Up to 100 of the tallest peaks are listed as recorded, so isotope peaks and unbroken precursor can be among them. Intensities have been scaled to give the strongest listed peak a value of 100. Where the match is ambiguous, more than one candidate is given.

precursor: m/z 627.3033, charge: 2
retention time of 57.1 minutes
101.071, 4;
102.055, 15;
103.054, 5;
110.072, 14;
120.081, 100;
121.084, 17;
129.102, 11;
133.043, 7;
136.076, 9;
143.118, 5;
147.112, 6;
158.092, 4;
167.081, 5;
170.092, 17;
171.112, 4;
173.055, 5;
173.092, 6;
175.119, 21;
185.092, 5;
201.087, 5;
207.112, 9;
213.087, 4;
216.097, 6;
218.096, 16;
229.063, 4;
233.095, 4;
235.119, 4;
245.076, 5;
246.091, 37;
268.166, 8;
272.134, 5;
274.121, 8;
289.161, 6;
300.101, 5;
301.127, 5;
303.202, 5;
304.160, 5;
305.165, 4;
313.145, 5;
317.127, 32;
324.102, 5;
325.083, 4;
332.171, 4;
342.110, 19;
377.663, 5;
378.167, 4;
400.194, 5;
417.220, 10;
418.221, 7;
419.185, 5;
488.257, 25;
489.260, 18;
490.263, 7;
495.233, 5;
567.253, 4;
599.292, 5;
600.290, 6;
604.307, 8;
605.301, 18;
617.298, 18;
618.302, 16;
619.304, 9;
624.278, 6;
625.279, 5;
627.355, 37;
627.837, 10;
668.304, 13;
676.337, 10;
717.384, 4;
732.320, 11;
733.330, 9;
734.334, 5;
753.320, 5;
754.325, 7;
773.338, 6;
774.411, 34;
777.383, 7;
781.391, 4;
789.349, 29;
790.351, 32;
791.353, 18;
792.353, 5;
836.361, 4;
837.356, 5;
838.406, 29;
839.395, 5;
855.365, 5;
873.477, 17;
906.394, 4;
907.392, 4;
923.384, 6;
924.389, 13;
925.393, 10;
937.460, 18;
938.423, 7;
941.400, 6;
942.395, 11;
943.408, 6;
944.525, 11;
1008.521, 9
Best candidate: NMAVGITSM(ox)ASR (0.99)
Monoisotopic mass: 1252.5904 Da
Mass error: +1.3 ppm
Matched intensity: 24%
From protein: Solute carrier family 22 member 4 (Slc22a4, Q9Z306)
Residues: 460-471
Organism: Mus musculus
Observed mass: 1252.592 Da
Order not fixed by the main ion series: N1-M2, S8-S11
Peaks accounted for:
- y1+, 175.119
- y5+, 567.253
- y6+, 668.304
- y7+, 781.391
- y8+, 838.406
- y9+, 937.460
- y10+, 1008.521
- b2+, 246.091
- b3+, 317.127
- y1-NH3+, 158.092
- y6-CH4SO+, 604.307
- y7-CH4SO+, 717.384
- y8-CH4SO+, 774.411
- y9-CH4SO+, 873.477
- b2-NH3+, 229.063
- b3-NH3+, 300.101
- a2+, 218.096

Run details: Sampled organism(s): Mus musculus. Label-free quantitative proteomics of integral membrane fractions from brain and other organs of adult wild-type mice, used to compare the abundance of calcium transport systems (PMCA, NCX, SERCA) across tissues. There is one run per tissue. The sample: genotype: wild type; material: kidney; extract: integral membrane fraction (carbonate-extracted); time: adult. The peptides result from digestion with trypsin.